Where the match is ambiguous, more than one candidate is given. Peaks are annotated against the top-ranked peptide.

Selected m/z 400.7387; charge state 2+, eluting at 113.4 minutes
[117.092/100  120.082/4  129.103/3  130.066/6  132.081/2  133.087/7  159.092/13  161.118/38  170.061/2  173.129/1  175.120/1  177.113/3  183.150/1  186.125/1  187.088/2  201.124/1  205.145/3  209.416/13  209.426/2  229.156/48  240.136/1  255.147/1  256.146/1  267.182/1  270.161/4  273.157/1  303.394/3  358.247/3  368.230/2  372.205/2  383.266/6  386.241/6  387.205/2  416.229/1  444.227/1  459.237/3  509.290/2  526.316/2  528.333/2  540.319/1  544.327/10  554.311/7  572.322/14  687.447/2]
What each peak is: 229.156 -> y_2+ +PL; 186.125 -> b_2+ +KG; 273.157 -> b_3+ +S; 386.241 -> b_4+ +I; 572.322 -> b_5+ +W; 255.147 -> b_3-H2O+; 368.230 -> b_4-H2O+; 554.311 -> b_5-H2O+; 358.247 -> a_4+; 544.327 -> a_5+; 387.205 -> internal SIW; 444.227 -> internal GSIW; 159.092 -> W immonium
Proposed peptide: KGSIWPL, 70%; KGSLWPL, 25%

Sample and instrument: Source organism: Drosophila melanogaster. Proteins were subjected to digestion with trypsin. Fragmentation by HCD.